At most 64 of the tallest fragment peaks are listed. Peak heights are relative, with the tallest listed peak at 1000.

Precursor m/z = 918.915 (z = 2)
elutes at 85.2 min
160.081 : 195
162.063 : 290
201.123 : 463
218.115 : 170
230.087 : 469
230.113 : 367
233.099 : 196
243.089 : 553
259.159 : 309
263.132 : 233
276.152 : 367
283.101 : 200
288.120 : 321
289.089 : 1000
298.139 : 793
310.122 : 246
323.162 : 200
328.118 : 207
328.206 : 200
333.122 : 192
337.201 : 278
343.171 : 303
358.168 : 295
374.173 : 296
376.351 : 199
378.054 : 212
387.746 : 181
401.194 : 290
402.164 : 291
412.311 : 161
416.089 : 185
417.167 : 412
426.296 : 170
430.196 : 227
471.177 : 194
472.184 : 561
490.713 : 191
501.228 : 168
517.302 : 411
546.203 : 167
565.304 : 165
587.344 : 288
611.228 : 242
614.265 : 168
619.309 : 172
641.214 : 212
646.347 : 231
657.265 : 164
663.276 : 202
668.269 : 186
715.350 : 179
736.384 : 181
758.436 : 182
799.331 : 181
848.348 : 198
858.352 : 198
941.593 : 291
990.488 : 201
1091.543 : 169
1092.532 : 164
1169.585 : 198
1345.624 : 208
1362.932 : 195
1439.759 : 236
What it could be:
1. (+42.01)-MDLSWATQESEAVAEK, probability 0.90
PTMs: acetylation on the N-terminus
Molecular formula: C78H121N19O30S
Matched intensity: 19%
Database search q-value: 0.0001
Source protein: Similar to StAR-related protein 1-4E (Predicted), isoform CRA_b (RGD1561783_predicted, A6JCM2)
Protein positions: 1-16
Organism: Rattus norvegicus
Fragment ions: 276.15 [y(2)]; 289.09 [b(2)]; 374.17 [a(3)]; 402.16 [b(3)]; 517.30 [y(5)]; 646.35 [y(6)]; 657.27 [b(5)-18]; 715.35 [y(7)-18]; 990.49 [y(9)]; 1091.54 [y(10)]

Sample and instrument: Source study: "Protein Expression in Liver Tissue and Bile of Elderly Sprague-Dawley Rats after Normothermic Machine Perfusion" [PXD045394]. Sample: Rattus norvegicus. Conditions of this sample: strain: Sprague-Dawley; material: liver tissue. The peptides come from proteins digested with trypsin. MS used: impact II.